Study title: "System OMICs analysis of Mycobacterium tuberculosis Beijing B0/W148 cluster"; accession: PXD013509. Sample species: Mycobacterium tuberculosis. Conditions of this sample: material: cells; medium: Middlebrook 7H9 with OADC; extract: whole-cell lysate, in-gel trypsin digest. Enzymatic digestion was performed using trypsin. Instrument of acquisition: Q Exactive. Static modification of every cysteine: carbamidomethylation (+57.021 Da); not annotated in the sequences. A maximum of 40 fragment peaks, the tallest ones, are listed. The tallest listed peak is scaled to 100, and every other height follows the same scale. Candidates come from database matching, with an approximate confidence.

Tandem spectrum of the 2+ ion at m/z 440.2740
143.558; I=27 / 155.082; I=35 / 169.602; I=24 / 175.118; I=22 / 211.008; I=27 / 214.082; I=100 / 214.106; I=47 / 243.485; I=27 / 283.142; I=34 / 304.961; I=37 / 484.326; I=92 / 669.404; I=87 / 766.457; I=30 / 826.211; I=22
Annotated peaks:
- 175.118: y1 +R
- 484.326: y4 +PLV
- 669.404: y6 +GQ
- 766.457: y7 +P
- 283.142: int PGQ
Assignment: LPGQPLVR, almost certain
Modifications: none | Chemical formula: C40H70N12O10 | Calculated monoisotopic mass: 878.5338 Da | Precursor error: -0.4 ppm | Backbone bonds with an ion: 4 of 7 | Observed mass: 878.533 Da